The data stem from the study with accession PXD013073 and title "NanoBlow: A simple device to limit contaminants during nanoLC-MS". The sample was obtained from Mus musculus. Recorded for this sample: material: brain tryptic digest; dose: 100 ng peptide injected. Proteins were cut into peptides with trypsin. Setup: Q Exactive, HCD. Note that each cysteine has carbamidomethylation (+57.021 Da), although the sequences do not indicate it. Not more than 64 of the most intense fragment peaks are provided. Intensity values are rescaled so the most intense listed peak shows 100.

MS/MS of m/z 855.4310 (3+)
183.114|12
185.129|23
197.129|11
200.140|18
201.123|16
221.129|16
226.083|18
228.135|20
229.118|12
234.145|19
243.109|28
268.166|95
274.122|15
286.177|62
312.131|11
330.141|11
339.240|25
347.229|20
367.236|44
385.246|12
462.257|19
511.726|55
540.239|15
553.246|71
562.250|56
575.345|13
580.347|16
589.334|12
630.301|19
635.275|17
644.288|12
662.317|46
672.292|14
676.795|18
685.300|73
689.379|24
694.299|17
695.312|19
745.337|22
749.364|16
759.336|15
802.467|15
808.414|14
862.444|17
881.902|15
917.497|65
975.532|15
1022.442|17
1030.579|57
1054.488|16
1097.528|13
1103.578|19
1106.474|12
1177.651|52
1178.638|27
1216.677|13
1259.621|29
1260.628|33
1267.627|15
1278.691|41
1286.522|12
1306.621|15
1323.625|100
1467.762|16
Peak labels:
mz,ion
234.145,y2 +SK
347.229,y3 +L
462.257,y4 +D
575.345,y5 +L
689.379,y6 +N
802.467,y7 +L
917.497,y8 +D
1030.579,y9 +L
1177.651,y10 +F
589.334,y10++
1278.691,y11 +T
228.135,b2 +NL
630.301,b5 +QHH
745.337,b6 +D
1022.442,b8 +YN
511.726,b8++
562.250,b9++ +T
694.299,b11++ +YT
881.902,b14++ +FLD
1106.474,b9-NH3
553.246,b9-H2O++
635.275,b10-NH3++
685.300,b11-H2O++
759.336,b12-NH3++
200.140,a2
183.114,int LS-H2O
201.123,int LS
229.118,int LD
Ranked matches:
* NLQHHDYNTYTFLDLNLDLSK | secure
PTMs: none
Formula: C115H170N30O37
Monoisotopic mass: 2563.2343 Da
Error: +14.4 ppm
Cleavages seen: 15 of 20
From protein: NADH dehydrogenase [ubiquinone] flavoprotein 3, mitochondrial (Ndufv3, Q8BK30)
Residues: 69-89
Probably mixed in: ALTVPELTQQMFDSK, charge 2, m/z 854.45; its peaks: b2 185.129, b3 286.177, b4 385.246, y9 1097.528, y11 1323.625